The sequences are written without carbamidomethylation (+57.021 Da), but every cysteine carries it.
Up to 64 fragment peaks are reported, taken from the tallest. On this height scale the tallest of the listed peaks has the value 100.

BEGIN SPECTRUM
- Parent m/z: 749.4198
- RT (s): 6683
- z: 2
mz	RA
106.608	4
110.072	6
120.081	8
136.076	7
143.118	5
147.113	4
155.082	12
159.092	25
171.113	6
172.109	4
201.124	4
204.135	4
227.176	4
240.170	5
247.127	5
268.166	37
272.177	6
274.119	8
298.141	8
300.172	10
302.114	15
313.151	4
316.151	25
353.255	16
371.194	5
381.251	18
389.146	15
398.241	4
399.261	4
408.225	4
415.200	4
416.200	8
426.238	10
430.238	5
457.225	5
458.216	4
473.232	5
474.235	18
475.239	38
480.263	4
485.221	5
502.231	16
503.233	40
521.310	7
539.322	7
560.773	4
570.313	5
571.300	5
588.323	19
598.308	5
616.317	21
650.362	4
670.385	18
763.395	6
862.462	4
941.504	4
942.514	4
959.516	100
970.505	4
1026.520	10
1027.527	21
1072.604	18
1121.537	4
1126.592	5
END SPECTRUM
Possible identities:
- ASPGLLPVSNGSTLGK, confident
Modified residues: none
Elemental formula: C65H112N18O22
Explained intensity: 36%
Backbone bonds with an ion: 8 of 15
Organism: Gallus gallus
Precursor neutral mass: 1496.825 Da
Residues the ladder does not order: A1-S2, P3-G4, S9-L14
Interpreted peaks: 147.113 y1 | 204.135 y2 | 268.166 int(PGL) | 313.151 b4 | 381.251 int(PGLL) | 398.241 a5 | 408.225 b5-H2O | 426.238 b5 | 480.263 y10^2 | 521.310 b6-H2O | 539.322 b6 | 670.385 y14^2 | 763.395 y8 | 862.462 y9 | 941.504 y10-H2O | 942.514 y10-H2O iso1 | 959.516 y10 | 1072.604 y11

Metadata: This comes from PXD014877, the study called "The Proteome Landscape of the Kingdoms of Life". Experimental condition: organism: Gallus gallus; fraction: high-pH fraction 7. Peptides were produced with trypsin as the protease. Spectra were acquired by HCD fragmentation; the instrument was Q Exactive.